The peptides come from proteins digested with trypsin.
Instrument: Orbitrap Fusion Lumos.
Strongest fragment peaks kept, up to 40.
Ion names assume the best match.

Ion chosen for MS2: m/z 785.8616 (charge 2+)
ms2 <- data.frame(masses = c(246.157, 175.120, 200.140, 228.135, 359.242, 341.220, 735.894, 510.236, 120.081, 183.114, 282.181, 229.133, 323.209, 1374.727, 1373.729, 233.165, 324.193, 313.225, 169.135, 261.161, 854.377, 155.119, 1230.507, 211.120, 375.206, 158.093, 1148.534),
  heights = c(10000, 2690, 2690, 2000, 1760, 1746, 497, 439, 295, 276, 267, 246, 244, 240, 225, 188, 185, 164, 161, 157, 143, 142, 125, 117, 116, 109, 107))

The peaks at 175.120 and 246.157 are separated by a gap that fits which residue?
Gap of 71.037 observed, consistent with residue mass 71.037 for alanine (A).

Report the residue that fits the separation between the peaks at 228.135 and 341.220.
The two peaks differ by 113.085; this matches leucine or isoleucine (L/I), residue mass 113.084.

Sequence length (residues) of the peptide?
Length: 13 residues.

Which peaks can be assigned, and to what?
120.081 is imm F; 158.093 is y1-NH3; 175.120 is y1; 200.140 is a2; 228.135 is b2; 229.133 is y2-NH3; 233.165 is int(LF-CO); 246.157 is y2; 261.161 is int(LF); 313.225 is a3; 323.209 is b3-H2O; 324.193 is b3-NH3; 341.220 is b3; 359.242 is y3; 375.206 is int(LFN); 510.236 is y4; 854.377 is y7; 1230.507 is y10

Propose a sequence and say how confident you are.
NLLFNDNTEC[+47.9847]LAR - highly likely, 90%

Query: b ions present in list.
b2 and b3.

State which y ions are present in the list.
y1, y2, y3, y4, y7 and y10.